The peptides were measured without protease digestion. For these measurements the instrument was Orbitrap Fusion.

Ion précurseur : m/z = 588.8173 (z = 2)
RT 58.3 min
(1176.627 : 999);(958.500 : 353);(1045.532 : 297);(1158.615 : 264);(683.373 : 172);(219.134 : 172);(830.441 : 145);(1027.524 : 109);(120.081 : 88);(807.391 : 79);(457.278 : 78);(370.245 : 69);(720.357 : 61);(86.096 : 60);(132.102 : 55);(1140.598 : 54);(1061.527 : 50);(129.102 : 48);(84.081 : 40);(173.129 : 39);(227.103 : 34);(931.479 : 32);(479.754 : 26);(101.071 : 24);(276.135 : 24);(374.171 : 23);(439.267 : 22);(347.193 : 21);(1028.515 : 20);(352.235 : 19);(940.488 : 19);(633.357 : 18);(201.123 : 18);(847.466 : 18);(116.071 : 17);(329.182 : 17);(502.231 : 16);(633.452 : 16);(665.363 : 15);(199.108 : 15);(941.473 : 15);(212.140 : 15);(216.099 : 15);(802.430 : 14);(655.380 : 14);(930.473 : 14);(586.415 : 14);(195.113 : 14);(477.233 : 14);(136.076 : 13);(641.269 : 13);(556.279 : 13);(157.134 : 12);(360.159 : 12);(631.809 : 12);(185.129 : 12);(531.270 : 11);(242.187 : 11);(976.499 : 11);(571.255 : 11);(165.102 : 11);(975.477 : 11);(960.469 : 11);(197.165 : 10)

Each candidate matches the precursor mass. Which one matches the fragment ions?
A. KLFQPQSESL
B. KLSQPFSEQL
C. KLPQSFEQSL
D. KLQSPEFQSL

Candidate D.

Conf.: 99%
Peak labels:
84.081	immonium K-NH3
86.096	immonium L/I
101.071	immonium Q
120.081	immonium F
132.102	y1
199.108	int(PE-CO)
201.123	y2-H2O
216.099	int(QS)
219.134	y2
227.103	int(PE)
242.187	b2
276.135	int(FQ)
329.182	y3-H2O
347.193	y3
352.235	b3-H2O
370.245	b3
374.171	int(PEF)
439.267	b4-H2O
457.278	b4
477.233	y4-NH3
479.754	b8++
502.231	int(PEFQ)
655.380	a6
665.363	b6-H2O
683.373	b6
720.357	y6
807.391	y7
830.441	b7
940.488	b8-H2O
941.473	b8-NH3
958.500	b8
1027.524	b9-H2O
1028.515	b9-NH3
1045.532	b9
1176.627	precursor